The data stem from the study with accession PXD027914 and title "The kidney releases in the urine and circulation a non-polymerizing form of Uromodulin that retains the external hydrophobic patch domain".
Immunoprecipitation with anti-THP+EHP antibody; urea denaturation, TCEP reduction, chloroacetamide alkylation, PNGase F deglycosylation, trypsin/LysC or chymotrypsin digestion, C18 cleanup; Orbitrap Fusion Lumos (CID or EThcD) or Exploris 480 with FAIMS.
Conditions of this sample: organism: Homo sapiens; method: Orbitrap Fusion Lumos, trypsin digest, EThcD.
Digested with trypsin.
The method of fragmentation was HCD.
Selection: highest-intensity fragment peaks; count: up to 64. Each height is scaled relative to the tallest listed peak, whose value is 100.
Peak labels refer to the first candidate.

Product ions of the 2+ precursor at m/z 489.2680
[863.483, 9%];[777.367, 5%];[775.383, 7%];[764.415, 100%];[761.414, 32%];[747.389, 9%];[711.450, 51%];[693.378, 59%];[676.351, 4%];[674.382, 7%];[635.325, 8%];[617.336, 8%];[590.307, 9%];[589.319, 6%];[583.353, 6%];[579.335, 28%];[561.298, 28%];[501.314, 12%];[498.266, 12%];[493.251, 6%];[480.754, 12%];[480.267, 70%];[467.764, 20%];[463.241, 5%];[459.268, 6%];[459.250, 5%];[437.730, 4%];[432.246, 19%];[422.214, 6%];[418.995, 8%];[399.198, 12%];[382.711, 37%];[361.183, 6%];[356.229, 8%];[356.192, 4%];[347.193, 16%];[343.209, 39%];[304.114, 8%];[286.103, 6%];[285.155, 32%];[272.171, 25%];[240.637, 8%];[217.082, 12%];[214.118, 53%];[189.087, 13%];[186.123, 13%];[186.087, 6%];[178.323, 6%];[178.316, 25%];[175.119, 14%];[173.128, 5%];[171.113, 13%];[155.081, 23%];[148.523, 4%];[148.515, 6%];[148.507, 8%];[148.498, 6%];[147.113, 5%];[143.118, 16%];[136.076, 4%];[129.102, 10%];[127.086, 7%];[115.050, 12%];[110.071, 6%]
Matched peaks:
- 175.119: y1
- 272.171: y2
- 343.209: y3
- 480.267: y4
- 240.637: y4++
- 579.335: y5
- 693.378: y6
- 347.193: y6++
- 764.415: y7
- 382.711: y7++
- 863.483: y8
- 432.246: y8++
- 115.050: b1
- 214.118: b2
- 285.155: b3
- 399.198: b4
- 498.266: b5
- 635.325: b6
- 463.241: y4-NH3
- 676.351: y6-NH3
- 747.389: y7-NH3
- 186.123: a2
- 480.754: precursor-NH3++
- 143.118: VA-CO internal
- 171.113: VA internal
- 186.087: AN internal
- 422.214: ANVH internal
- 110.071: immonium H
Likeliest peptide: (+43.01)-AVANVHAPR
P(correct): 90%
Calculated monoisotopic mass: 976.5203 Da
Precursor error: +1.2 ppm
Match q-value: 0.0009